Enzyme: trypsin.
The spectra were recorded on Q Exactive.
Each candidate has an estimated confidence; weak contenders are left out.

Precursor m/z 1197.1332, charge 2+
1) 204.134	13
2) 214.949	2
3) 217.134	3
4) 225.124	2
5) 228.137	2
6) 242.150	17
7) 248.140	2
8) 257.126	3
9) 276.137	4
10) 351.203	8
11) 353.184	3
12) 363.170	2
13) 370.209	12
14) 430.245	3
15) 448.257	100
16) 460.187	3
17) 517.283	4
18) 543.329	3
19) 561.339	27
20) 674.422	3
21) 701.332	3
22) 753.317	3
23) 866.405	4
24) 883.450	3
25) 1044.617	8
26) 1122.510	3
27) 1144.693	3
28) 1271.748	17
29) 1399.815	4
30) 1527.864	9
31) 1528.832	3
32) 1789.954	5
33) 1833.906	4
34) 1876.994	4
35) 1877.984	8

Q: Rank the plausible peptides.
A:
- IQKFSDFQQGAVQELILPFGK (prob. 90%)

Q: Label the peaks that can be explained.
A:
* 204.13 = y2
* 351.20 = y3
* 448.26 = y4
* 561.34 = y5
* 674.42 = y6
* 1044.62 = y9
* 1271.75 = y12
* 1399.82 = y13
* 1527.86 = y14
* 1789.95 = y16
* 1876.99 = y17
* 242.15 = b2
* 430.25 = y4-H2O
* 225.12 = b2-NH3
* 228.14 = internal VQ
* 248.14 = internal FQ-CO
* 257.13 = internal QQ
* 276.14 = internal FQ
* 1877.98 = y17 13C

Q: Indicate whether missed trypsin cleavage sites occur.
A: The missed-cleavage count is 1, with no cut after K3.

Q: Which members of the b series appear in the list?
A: b2.